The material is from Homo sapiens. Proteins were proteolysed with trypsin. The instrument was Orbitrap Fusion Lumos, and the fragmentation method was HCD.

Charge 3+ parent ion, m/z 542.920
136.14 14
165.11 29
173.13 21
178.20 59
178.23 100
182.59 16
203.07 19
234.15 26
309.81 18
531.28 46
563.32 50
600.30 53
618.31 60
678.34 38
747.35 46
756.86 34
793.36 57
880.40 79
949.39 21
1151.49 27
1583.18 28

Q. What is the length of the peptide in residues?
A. Residue count: 14.

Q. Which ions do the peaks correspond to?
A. {"b(3)²⁺": 165.11, "internal SD": 203.07, "y(2)": 234.15, "b(5)": 531.28, "y(4)": 563.32, "b(6)-H2O": 600.30, "b(6)": 618.31, "y(5)": 678.34, "b(7)": 747.35, "y(6)": 793.36, "y(7)": 880.40, "b(11)": 1151.49}

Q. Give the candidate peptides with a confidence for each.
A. {"KSLSDSESDDSK[GG]SK": "98%"}

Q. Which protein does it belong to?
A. Chromobox protein homolog 3 (CBX3, Q13185), residues 92 to 105.

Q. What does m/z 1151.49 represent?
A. m/z 1151.49 corresponds to b(11), i.e. the first 11 residues (KSLSDSESDDS), charge 1+.